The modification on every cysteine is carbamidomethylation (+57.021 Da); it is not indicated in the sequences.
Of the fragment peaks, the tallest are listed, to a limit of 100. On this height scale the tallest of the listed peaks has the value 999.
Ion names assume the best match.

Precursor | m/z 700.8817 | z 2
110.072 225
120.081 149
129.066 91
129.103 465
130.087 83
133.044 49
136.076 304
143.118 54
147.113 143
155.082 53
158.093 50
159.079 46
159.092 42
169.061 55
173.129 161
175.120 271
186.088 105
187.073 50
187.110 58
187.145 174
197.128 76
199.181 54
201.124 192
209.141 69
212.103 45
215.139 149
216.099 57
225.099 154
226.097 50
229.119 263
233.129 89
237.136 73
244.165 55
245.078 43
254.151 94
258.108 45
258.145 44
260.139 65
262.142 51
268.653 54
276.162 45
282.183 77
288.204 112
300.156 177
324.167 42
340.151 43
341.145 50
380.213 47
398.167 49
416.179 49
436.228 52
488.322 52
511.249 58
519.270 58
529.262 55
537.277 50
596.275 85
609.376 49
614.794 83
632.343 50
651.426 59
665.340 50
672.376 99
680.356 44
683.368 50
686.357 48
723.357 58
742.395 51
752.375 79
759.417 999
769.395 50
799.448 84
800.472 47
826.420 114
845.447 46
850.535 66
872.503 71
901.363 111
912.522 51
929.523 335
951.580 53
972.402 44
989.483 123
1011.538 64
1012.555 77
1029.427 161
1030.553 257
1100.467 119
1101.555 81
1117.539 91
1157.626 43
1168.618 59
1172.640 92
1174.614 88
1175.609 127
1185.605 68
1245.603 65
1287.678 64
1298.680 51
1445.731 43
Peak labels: y1 +R at 175.12; y6 at 759.42; y6++ at 380.21; y7 +I at 872.50; y8 +G at 929.52; y11 +AAT at 1172.64; y12 +D at 1287.68; b2 +ID at 229.12; b3 +A at 300.16; b6 +ATG at 529.26; y1-NH3 at 158.09; y6-NH3 at 742.40; y9-H2O at 1012.56; b6-H2O at 511.25; a2 at 201.12; internal DAA at 258.11; imm. W at 159.09
Putative IDs: {"IDAATGIPVTTWR": "99%"}
Modified residues: none; Share of listed intensity explained: 29%; Taxon: Homo sapiens; Measured neutral mass: 1399.749 Da; Order not shown by the fragments: A4-T5, P8-W12

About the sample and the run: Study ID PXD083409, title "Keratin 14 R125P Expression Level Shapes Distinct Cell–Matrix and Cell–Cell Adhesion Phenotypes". The specimen is from Homo sapiens. Sample details: material: integrin adhesion complexes from keratinocytes; time: 72 h culture; extract: DTBP-crosslinked integrin adhesion complex isolation, in-gel trypsin digestion. The proteins underwent trypsin digestion. MS/MS acquired on Q Exactive HF.